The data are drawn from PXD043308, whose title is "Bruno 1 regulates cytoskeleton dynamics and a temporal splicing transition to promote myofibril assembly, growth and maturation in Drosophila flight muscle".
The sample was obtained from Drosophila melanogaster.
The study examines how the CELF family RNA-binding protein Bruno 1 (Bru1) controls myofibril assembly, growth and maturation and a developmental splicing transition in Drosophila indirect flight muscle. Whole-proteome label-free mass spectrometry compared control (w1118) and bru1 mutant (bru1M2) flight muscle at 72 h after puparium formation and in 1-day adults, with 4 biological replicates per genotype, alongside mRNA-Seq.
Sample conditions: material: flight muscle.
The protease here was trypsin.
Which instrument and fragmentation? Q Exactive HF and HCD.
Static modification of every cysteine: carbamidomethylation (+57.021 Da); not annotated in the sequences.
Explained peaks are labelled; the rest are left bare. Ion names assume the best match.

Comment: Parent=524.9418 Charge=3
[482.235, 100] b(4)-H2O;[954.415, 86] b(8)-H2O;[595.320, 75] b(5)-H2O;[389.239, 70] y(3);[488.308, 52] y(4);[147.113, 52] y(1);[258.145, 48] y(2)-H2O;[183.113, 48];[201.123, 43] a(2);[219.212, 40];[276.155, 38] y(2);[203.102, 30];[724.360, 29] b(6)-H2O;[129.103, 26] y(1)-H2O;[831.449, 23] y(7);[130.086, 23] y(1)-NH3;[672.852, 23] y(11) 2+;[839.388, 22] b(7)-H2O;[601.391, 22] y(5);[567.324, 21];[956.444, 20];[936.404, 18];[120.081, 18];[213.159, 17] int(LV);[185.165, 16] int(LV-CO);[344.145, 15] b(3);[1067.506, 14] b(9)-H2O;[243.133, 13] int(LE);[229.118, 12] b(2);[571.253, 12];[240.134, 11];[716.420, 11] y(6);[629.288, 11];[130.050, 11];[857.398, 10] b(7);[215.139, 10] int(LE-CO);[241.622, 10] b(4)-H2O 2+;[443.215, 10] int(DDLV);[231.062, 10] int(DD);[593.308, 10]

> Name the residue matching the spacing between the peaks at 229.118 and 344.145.
The peaks are 115.027 apart, matching aspartate (D) with residue mass 115.027.

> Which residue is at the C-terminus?
The residue is lysine (K).

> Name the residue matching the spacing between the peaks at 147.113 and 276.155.
Difference 129.042, in line with glutamate (E) (residue mass 129.043).

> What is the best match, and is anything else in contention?
EVDRLEDDLVLEK - almost certain, 98%

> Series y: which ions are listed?
y1, y2, y3, y4, y5, y6, y7 and y11.

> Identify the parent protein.
Tropomyosin-1, isoforms 9A/A/B (Tm1, P06754), residues 306 to 318.

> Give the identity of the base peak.
What appears at m/z 482.235 is b(4)-H2O, namely the first 4 residues (EVDR), charge 1+ after loss of water.

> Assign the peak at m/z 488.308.
Assignment for m/z 488.308: y(4), i.e. the last 4 residues (VLEK), charge 1+.